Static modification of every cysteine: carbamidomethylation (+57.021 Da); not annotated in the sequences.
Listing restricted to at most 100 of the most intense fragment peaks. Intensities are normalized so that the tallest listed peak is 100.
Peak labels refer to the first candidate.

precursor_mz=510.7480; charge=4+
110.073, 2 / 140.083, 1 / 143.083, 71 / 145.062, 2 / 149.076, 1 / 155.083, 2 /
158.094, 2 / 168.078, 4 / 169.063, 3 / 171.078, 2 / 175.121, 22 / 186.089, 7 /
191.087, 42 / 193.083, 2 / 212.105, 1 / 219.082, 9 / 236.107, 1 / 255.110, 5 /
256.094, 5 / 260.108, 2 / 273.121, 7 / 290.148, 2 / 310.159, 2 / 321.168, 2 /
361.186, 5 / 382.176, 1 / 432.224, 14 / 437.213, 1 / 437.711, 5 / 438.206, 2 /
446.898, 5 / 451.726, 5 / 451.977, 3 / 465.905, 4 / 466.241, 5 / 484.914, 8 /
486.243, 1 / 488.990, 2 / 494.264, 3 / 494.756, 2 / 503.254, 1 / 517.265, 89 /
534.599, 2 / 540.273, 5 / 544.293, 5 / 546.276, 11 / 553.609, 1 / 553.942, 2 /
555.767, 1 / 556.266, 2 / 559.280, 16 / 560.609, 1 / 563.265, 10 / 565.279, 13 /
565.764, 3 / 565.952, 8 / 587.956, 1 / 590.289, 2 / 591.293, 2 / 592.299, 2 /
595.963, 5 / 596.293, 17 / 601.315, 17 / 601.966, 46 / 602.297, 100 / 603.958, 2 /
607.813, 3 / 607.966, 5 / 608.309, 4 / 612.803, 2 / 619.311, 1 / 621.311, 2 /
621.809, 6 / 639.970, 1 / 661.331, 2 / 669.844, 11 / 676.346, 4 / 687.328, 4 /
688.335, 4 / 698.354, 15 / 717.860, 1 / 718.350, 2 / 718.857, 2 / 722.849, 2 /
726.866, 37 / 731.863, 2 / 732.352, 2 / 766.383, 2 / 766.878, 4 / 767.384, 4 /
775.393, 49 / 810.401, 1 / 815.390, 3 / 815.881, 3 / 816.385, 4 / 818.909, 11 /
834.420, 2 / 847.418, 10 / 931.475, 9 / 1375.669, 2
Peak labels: {"517.265": "y15 3+", "143.083": "internal AA", "775.393": "y15 2+", "191.087": "a2", "726.866": "y14 2+", "175.121": "y1", "601.315": "y11 2+", "698.354": "y13 2+", "432.224": "y4", "565.279": "y17 3+", "546.276": "y16 3+", "669.844": "y12 2+", "818.909": "y16 2+", "563.265": "y5", "847.418": "y17 2+", "219.082": "b2", "931.475": "y9", "484.914": "y14 3+", "273.121": "y2-NH3", "186.089": "internal QG", "361.186": "y3", "466.241": "y9 2+", "446.898": "y12 3+", "607.966": "y18 3+", "544.293": "y10 2+", "465.905": "y13 3+", "767.384": "y15-NH3 2+ isotope", "766.878": "y15-NH3 2+", "676.346": "y6", "110.073": "imm(H)", "158.094": "y1-NH3", "766.383": "y15-H2O 2+", "260.108": "internal MQ", "834.420": "y8", "155.083": "internal PG", "290.148": "y2", "661.331": "y12-NH3 2+", "488.990": "y19 4+", "145.062": "internal GS", "718.857": "y14-NH3 2+ isotope", "718.350": "y14-NH3 2+", "212.105": "internal PGG", "619.311": "internal PGGHNR", "717.860": "y14-H2O 2+", "810.401": "y16-NH3 2+"}
Best hit: SMQGSPGGHNRPGTLMAADR
Est. probability: 99%
Modified residues: none; Theoretical neutral mass: 2038.9425 Da; Intensity explained: 63%; Bonds covered: 18 of 19; Taxon: Homo sapiens; Measured neutral mass: 2038.963 Da; Order taken from the database: G13-T14

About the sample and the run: Sample source (organism): Homo sapiens. Fragment ions were generated by HCD.